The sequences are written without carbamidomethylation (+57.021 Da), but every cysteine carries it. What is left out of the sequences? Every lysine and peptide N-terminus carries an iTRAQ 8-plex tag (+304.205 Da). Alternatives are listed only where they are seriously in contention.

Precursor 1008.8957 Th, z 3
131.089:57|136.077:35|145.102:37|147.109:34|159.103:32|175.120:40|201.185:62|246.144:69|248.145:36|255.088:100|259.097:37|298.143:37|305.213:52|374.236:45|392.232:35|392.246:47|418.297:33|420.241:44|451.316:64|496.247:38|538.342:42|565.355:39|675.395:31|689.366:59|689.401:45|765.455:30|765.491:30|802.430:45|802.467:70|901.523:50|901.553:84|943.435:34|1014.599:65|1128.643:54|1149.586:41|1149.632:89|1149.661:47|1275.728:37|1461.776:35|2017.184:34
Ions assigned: tag ion 305.213; y4-18^2+ 374.236; b1 392.246; y1 451.316; y2 565.355; b4 689.366; y4 765.491; b5 802.467; b6 901.523; b7 1014.599; b8 1128.643; y8 1149.632; b9 1275.728; b11 1461.776
Sequence: SPAELVLNFADLDSVPSEASLNK 0.99
Formula: C120[13C]14H218N32[15N]2O44
Monoisotopic mass: 3023.6277 Da
Share of listed intensity explained: 39%
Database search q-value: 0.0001
Measured neutral mass: 3023.665 Da
Order not fixed by the main ion series: P2-E4, A10-D11, L12-V15, P16-A19, S20-L21

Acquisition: The sample was obtained from Arachis hypogaea. Experimental condition: run type: fraction series; material: shell; extract: high-pH reversed-phase peptide fraction; itraq channels: mixed treatment conditions. Cleavage enzyme: trypsin. Mass spectrometer: TripleTOF 5600.